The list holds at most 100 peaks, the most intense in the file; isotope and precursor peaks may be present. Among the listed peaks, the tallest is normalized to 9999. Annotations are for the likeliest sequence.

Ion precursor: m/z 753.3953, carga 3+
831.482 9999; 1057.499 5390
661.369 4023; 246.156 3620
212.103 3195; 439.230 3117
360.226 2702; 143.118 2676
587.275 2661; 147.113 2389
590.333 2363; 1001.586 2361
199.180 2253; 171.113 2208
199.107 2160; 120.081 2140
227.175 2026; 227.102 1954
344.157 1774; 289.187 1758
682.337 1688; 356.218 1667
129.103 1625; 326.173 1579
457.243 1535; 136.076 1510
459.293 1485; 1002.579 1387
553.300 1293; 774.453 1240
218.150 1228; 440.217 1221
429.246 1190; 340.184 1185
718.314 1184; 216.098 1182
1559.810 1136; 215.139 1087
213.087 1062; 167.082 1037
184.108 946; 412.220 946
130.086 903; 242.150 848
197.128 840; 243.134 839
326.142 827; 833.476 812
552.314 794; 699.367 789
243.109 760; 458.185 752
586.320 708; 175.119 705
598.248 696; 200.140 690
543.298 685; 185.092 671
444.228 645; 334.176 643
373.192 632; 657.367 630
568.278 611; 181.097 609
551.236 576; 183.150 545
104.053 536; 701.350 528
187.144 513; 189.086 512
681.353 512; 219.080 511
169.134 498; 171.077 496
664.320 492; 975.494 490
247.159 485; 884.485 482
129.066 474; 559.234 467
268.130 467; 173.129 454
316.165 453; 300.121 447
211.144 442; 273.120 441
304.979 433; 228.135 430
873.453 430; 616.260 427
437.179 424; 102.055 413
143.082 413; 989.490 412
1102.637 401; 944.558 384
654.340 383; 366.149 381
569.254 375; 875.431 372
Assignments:
m/z 102.055: imm E
m/z 104.053: imm M
m/z 129.066: b2+
m/z 129.103: y1-H2O+
m/z 130.086: y1-NH3+
m/z 147.113: y1+
m/z 200.140: y2-H2O+
m/z 218.150: y2+
m/z 228.135: internal GIG
m/z 242.150: internal GLA
m/z 243.109: b3+
m/z 273.120: internal GNT
m/z 289.187: y3+
m/z 326.142: b4-H2O+
m/z 340.184: internal IEP
m/z 344.157: b4+
m/z 356.218: internal IIE
m/z 360.226: y4+
m/z 373.192: internal GLAM
m/z 429.246: a5+
m/z 439.230: b5-H2O+
m/z 440.217: b5-NH3+
m/z 457.243: b5+
m/z 459.293: y5+
m/z 552.314: b6-H2O+
m/z 553.300: b6-NH3+
m/z 590.333: y6+
m/z 661.369: y7+
m/z 681.353: b7-H2O+
m/z 682.337: b7-NH3+
m/z 699.367: b7+
m/z 774.453: y8+
m/z 831.482: y9+
m/z 944.558: y10+
m/z 1001.586: y11+
m/z 1102.637: y12+
Rank 1: AGNTIIEPTSGNTGIGLAMVAAAK isolated at M+1 - 90%
Mods: none | Chemical formula: C96H165N27O33S | Matched intensity: 46% | Bond coverage: 17 of 23 | Order not fixed by the main ion series: A1-G2, I6-E7, P8-N12

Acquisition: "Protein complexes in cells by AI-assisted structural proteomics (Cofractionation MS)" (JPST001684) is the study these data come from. Sample source (organism): Bacillus subtilis subsp. subtilis str. 168. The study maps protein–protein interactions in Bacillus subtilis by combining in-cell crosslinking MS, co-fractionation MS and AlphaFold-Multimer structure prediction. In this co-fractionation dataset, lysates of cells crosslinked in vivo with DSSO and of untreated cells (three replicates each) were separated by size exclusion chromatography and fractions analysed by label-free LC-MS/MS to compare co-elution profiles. Experimental condition: strain: 168. Enzyme: trypsin. Instrument: Q Exactive.